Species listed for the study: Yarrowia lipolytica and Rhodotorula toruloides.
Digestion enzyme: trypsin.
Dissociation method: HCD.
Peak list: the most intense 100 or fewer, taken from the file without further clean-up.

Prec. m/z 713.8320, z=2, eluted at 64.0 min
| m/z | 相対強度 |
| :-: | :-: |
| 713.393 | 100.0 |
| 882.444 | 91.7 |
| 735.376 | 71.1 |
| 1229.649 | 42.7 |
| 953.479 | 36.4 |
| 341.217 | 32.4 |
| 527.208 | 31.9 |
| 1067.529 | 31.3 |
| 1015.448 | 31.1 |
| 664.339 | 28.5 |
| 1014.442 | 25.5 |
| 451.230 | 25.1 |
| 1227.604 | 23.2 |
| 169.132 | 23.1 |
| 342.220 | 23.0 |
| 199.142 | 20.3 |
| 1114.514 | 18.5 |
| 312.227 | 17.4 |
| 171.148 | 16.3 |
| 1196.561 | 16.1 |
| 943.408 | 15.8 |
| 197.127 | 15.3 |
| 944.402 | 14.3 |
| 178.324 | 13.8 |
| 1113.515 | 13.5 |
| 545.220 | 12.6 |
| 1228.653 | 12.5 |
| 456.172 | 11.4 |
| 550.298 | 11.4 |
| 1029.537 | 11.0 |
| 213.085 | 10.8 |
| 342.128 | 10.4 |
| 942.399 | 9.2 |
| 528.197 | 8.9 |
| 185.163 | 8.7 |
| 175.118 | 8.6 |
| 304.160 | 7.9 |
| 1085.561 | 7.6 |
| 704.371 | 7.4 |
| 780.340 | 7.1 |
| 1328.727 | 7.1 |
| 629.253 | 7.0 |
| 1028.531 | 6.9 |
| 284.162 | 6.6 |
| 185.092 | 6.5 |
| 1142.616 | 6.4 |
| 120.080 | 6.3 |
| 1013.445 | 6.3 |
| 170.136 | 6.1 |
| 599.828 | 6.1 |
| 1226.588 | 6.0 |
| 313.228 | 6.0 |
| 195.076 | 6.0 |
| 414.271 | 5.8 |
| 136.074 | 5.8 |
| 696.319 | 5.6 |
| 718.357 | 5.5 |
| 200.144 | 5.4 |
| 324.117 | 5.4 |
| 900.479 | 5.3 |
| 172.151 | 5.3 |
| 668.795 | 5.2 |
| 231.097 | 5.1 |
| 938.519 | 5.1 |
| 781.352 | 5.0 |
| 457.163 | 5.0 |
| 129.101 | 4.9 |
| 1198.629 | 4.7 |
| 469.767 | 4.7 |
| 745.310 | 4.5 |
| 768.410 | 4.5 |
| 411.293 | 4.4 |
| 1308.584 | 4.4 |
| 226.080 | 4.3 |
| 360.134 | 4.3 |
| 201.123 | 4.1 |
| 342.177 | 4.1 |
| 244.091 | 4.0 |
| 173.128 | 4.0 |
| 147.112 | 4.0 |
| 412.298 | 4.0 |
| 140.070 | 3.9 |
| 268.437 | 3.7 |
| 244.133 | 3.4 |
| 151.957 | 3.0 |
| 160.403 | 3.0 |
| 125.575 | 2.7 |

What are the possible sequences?
ETENAFANVFER
Chance of being right: 0.99

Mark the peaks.
120.080 Imm-F | 175.118 y1 | 213.085 b2-H2O | 226.080 EN-H2O internal | 231.097 b2 | 244.091 EN internal | 304.160 y2 | 342.128 b3-H2O | 360.134 b3 | 451.230 y3 | 456.172 b4-H2O | 527.208 b5-H2O | 528.197 b5-NH3 | 545.220 b5 | 550.298 y4 | 664.339 y5 | 718.357 y6-NH3 | 735.376 y6 | 745.310 b7-H2O | 882.444 y7 | 953.479 y8 | 1067.529 y9 | 1196.561 y10
Apparently also in the isolation window: VVLVAYVDESDSK (2+, m/z 712.37): 147.112 y1 | 199.142 b2 | 312.227 b3 | 411.293 b4 | 942.399 y8 | 1013.445 y9